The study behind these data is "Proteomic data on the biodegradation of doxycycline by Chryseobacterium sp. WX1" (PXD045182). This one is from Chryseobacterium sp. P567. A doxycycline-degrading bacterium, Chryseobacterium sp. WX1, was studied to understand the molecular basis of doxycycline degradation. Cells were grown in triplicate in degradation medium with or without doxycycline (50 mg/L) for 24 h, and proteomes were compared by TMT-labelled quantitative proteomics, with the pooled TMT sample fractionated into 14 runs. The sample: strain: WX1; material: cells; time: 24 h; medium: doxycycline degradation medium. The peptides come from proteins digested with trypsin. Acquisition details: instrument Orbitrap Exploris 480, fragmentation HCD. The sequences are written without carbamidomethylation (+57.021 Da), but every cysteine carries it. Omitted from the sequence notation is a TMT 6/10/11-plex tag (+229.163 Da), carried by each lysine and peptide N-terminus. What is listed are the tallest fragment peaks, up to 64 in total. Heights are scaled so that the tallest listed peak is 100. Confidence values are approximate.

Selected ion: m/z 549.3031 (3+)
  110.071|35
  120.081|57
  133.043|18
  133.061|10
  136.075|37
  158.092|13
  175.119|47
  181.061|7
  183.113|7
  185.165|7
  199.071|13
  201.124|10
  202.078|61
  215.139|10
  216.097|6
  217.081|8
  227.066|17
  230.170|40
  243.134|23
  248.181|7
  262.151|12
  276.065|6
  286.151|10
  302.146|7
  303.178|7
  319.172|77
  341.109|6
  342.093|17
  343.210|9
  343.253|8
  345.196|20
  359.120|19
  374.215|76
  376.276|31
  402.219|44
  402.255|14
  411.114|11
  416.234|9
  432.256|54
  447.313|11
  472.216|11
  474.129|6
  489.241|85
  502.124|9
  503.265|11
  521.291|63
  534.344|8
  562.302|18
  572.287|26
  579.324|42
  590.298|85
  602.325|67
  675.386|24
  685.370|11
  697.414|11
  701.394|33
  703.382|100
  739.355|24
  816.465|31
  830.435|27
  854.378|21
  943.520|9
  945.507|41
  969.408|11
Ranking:
  GESSILEVLN(deam)AQR, very strong
PTMs: deamidation on N10
Elemental formula: C67[13C]4H121N18[15N]O25
Monoisotopic mass: 1644.8886 Da
Precursor mass error: -0.7 ppm
Bond coverage: 11 of 12
Order not shown by the fragments: G1-E2
Assignments:
  110.071|35 ?
  120.081|57 ?
  133.043|18 ?
  133.061|10 ?
  136.075|37 ?
  158.092|13 y1-NH3
  175.119|47 y1
  181.061|7 ?
  183.113|7 internal SI-H2O
  185.165|7 ?
  199.071|13 internal ES-H2O
  201.124|10 internal SI
  202.078|61 ?
  215.139|10 internal LE-CO
  216.097|6 ?
  217.081|8 internal ES
  227.066|17 ?
  230.170|40 tag ion
  243.134|23 internal LE
  248.181|7 ?
  262.151|12 ?
  276.065|6 ?
  286.151|10 y2-NH3
  302.146|7 ?
  303.178|7 y2
  319.172|77 ?
  341.109|6 ?
  342.093|17 ?
  343.210|9 ?
  343.253|8 ?
  345.196|20 ?
  359.120|19 ?
  374.215|76 y3
  376.276|31 ?
  402.219|44 ?
  402.255|14 ?
  411.114|11 ?
  416.234|9 b2
  432.256|54 ?
  447.313|11 ?
  472.216|11 y4-NH3
  474.129|6 ?
  489.241|85 y4
  502.124|9 ?
  503.265|11 b3
  521.291|63 ?
  534.344|8 ?
  562.302|18 a4
  572.287|26 b4-H2O
  579.324|42 ?
  590.298|85 b4
  602.325|67 y5
  675.386|24 a5
  685.370|11 b5-H2O
  697.414|11 ?
  701.394|33 y6
  703.382|100 b5
  739.355|24 ?
  816.465|31 b6
  830.435|27 y7
  854.378|21 ?
  943.520|9 y8
  945.507|41 b7
  969.408|11 ?